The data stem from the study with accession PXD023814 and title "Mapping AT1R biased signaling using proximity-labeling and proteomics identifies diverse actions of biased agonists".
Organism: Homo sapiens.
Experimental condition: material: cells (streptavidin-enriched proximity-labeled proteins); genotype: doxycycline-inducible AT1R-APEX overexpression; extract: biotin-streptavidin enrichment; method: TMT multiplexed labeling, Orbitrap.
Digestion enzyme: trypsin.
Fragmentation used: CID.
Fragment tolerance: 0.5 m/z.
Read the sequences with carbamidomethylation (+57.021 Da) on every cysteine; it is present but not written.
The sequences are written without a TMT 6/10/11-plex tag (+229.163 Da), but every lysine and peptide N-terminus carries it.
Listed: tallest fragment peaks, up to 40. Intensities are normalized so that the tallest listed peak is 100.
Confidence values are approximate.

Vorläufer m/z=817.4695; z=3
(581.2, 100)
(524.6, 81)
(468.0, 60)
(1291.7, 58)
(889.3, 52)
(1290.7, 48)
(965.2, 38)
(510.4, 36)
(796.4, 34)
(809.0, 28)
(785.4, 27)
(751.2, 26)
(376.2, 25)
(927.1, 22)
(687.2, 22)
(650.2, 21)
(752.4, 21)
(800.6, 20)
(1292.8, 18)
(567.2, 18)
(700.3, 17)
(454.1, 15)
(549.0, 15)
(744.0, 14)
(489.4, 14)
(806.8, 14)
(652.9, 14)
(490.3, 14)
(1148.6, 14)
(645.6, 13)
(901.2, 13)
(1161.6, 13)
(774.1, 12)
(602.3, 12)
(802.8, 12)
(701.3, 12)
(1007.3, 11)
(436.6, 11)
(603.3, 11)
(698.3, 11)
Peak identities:
y1: 376.2
y3: 650.2
y4: 751.2
y6: 965.2
y9: 1290.7
y9^2+: 645.6
b4: 700.3
b6^2+: 468.0
b7^2+: 524.6
b8^2+: 581.2
b10^2+: 687.2
b14^2+: 901.2
Peptide call: IPM(ox)LPHLLPDITLTCNK (99%)
Modifications: oxidation on M3
Elemental formula: C105[13C]8H190N24[15N]2O29S2
Calculated mass: 2449.3843 Da
Share of listed intensity explained: 46%
Measured neutral mass: 2449.387 Da
Order taken from the database: I1-L4, P5-H6, P9-D10, T12-L13, C15-N16